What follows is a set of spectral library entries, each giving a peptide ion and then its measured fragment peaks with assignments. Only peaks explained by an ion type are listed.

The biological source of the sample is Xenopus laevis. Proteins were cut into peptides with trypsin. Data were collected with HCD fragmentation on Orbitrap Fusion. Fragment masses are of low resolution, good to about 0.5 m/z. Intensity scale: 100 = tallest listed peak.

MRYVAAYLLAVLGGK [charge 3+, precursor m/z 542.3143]
peak 129.1 I=23.7 = y1-H2O
peak 136.0 I=100.0 = imm(Y)
peak 204.1 I=15.1 = y2
peak 261.1 I=74.7 = y3
peak 374.2 I=48.8 = y4
peak 375.2 I=8.6 = y4+i
peak 473.2 I=25.6 = y5
peak 621.2 I=23.3 = b5
peak 657.3 I=75.3 = y7
peak 658.4 I=24.3 = y7+i
peak 692.3 I=83.9 = b6
peak 693.2 I=26.1 = b6+i
peak 770.4 I=21.7 = y8
peak 771.4 I=12.1 = y8+i
peak 855.4 I=85.4 = b7
peak 856.3 I=47.2 = b7+i
peak 933.6 I=6.4 = y9
peak 968.3 I=43.9 = b8
peak 1004.7 I=3.0 = y10
peak 1346.8 I=2.6 = b12-H2O
Assignment confidence: very high, 99%

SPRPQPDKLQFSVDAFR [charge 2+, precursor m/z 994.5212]
peak 175.1 I=11.1 = y1
peak 322.3 I=3.4 = y2
peak 341.2 I=11.6 = b3
peak 393.2 I=40.9 = y3
peak 394.2 I=4.7 = y3+i
peak 491.2 I=2.3 = y4-NH3
peak 508.3 I=2.7 = y4
peak 548.2 I=2.3 = b5-H2O
peak 549.2 I=2.6 = b5-NH3
peak 778.3 I=37.7 = b7
peak 779.3 I=8.1 = b7+i
peak 902.8 I=19.1 = y15(2+)
peak 986.0 I=100.0 = precursor-H2O(2+)
peak 1147.7 I=2.7 = b10
peak 1210.6 I=26.9 = y10
peak 1211.7 I=11.8 = y10+i
peak 1422.6 I=6.4 = y12
peak 1480.8 I=3.3 = b13
peak 1595.8 I=24.3 = b14
peak 1596.8 I=22.5 = b14+i
peak 1647.9 I=6.2 = y14
peak 1813.9 I=3.5 = b16
Assignment confidence: very high, 99%